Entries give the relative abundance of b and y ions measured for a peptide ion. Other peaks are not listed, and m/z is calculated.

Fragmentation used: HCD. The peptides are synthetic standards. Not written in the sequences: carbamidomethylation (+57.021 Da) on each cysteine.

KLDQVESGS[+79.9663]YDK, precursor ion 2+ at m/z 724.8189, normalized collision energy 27
147.11	81	y1
242.19	50	b2
262.14	55	y2
357.21	100	b3
425.20	62	y3
485.27	26	b4
584.34	67	b5
649.22	17	y5
713.38	64	b6
736.25	40	y6
865.30	40	y7
964.37	38	y8
1207.45	74	y10
1302.52	29	b11
1320.54	45	y11

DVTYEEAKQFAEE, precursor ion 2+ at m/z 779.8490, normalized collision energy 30
148.06	58	y1
215.10	100	b2
277.10	35	y2
316.15	85	b3
348.14	18	y3
479.21	10	b4
495.21	10	y4
532.75	10	b9 2+
606.28	5	b10 2+
608.26	17	b5
622.28	3	y10 2+
623.27	12	y5
722.34	3	y12 2+
737.30	13	b6
751.36	37	y6
808.34	17	b7
822.40	37	y7
936.43	8	b8
951.44	40	y8
1064.49	38	b9
1080.48	47	y9
1211.56	18	b10
1243.55	25	y10
1282.59	12	b11
1344.60	15	y11
1411.64	2	b12

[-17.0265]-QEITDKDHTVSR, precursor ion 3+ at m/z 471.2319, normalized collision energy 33
175.12	9	y1
231.64	1	y4 2+
241.08	14	b2
262.15	13	y2
300.17	10	y5 2+
354.17	6	b3
357.68	7	y6 2+
361.22	24	y3
421.73	40	y7 2+
455.21	7	b4
462.27	41	y4
475.71	7	b8 2+
479.24	43	y8 2+
526.24	3	b9 2+
529.76	100	y9 2+
586.31	12	y10 2+
599.33	18	y5
714.35	14	y6
813.36	5	b7
842.45	2	y7
957.47	1	y8

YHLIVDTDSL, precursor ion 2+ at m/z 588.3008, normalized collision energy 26
132.10	63	y1
219.13	96	y2
301.13	39	b2
371.20	8	b6 2+
414.21	52	b3
421.72	9	b7 2+
479.24	11	b8 2+
522.75	17	b9 2+
527.30	49	b4
626.37	55	b5
741.39	43	b6
842.44	20	b7
957.47	100	b8
1044.50	61	b9

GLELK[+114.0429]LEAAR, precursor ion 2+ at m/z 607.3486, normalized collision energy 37
171.11	38	b2
175.12	20	y1
246.16	10	y2
300.16	23	b3
317.19	30	y3
401.23	7	y6 2+
413.24	4	b4
446.24	40	y4
457.77	8	y7 2+
484.77	7	b8 2+
559.32	100	y5
655.38	2	b5
801.46	71	y6
897.50	3	b7
914.54	45	y7
1043.58	30	y8

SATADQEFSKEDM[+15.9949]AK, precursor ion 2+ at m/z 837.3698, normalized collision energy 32
147.11	26	y1
159.08	40	b2
218.15	31	y2
260.12	71	b3
331.16	15	b4
365.19	39	y3
446.19	27	b5
480.21	34	y4
574.25	21	b6
609.25	36	y5
614.78	28	y10 2+
655.28	7	b12 2+
672.29	34	y11 2+
703.29	23	b7
707.81	45	y12 2+
737.35	25	y6
758.34	100	y13 2+
793.85	10	y14 2+
824.38	59	y7
850.36	9	b8
971.45	77	y8
1100.49	51	y9
1194.53	10	b11
1228.55	26	y10
1309.55	19	b12
1343.58	47	y11
1414.62	21	y12
1456.59	4	b13
1515.66	8	y13

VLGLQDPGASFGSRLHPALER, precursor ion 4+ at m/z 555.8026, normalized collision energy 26
175.12	2	y1
213.16	23	b2
270.18	14	b3
293.17	8	y5 2+
383.27	3	b4
417.25	1	y3
428.24	1	y11 3+
457.25	2	y12 3+
488.28	1	y4
532.29	45	y15 3+
568.32	6	y10 2+
570.63	15	y16 3+
585.34	7	y5
613.32	18	y17 3+
626.35	3	b6
641.85	7	y11 2+
651.01	4	y18 3+
670.02	30	y19 3+
685.37	14	y12 2+
707.71	7	y20 3+
720.89	4	y13 2+
749.40	11	y14 2+
749.90	8	b15 2+
780.43	2	b8
797.93	100	y15 2+
818.43	2	b16 2+
855.44	33	y16 2+
919.47	14	y17 2+

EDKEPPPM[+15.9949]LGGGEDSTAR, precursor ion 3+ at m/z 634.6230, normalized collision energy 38
175.12	23	y1
246.16	5	y2
300.14	4	b5 2+
339.66	18	y6 2+
347.20	8	y3
348.66	23	b6 2+
373.17	3	b3
397.19	10	b7 2+
434.24	46	y4
470.71	3	b8 2+
502.21	9	b4
549.26	24	y5
599.27	22	b5
603.77	6	y12 2+
652.30	8	y13 2+
678.31	36	y6
696.32	15	b6
735.33	16	y7
778.33	2	b15 2+
792.35	44	y8
849.37	100	y9
940.41	5	b8
962.45	50	y10
1109.49	3	y11
1110.51	2	b10

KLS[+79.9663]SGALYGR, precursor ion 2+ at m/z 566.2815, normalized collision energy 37
175.12	21	y1
232.14	11	y2
242.19	55	b2
395.20	18	y3
508.29	28	y4
579.32	15	y5
636.35	40	y6
723.38	100	y7
890.38	5	y8

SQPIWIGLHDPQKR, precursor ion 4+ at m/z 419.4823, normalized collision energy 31
175.12	22	y1
216.10	43	b2
264.67	25	y4 2+
303.21	5	y2
313.15	4	b3
322.18	5	y5 2+
390.71	39	y6 2+
426.23	5	b4
431.27	6	y3
447.25	7	y7 2+
475.76	67	y8 2+
487.28	12	y12 3+
528.33	100	y4
532.30	42	y9 2+
612.31	6	b5
625.34	62	y10 2+
643.35	26	y5
681.89	16	y11 2+
780.41	18	y6
893.50	1	y7
950.52	20	y8
1063.60	4	y9

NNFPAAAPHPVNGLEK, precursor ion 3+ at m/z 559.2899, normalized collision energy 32
147.11	6	y1
229.09	57	b2
276.16	4	y2
376.16	26	b3
378.72	4	y7 2+
446.26	2	y4
447.25	8	y8 2+
495.77	17	y9 2+
531.29	8	y10 2+
558.78	1	b11 2+
560.30	5	y5
566.81	16	y11 2+
602.33	27	y12 2+
650.85	100	y13 2+
659.37	2	y6
724.39	14	y14 2+
756.43	42	y7
893.48	5	y8
990.54	45	y9
1061.57	5	y10
1132.61	5	y11
1203.65	4	y12

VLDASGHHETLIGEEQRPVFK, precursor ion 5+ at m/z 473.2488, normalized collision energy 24
147.11	5	y1
213.16	9	b2
294.18	4	y2
328.19	2	b3
349.83	2	b10 3+
387.73	4	y6 2+
401.56	4	y10 3+
452.26	10	y7 2+
472.93	3	y12 3+
473.72	6	b9 2+
490.30	2	y4
516.78	6	y8 2+
524.25	34	b10 2+
545.29	100	y9 2+
580.79	20	b11 2+
601.83	34	y10 2+
607.32	2	y15 3+
626.33	3	y16 3+
646.40	2	y5
655.34	16	y17 3+
658.37	5	y11 2+
679.02	14	y18 3+
708.90	2	y12 2+
717.36	12	y19 3+
841.95	2	y14 2+
903.50	2	y7
1047.49	2	b10
1089.57	2	y9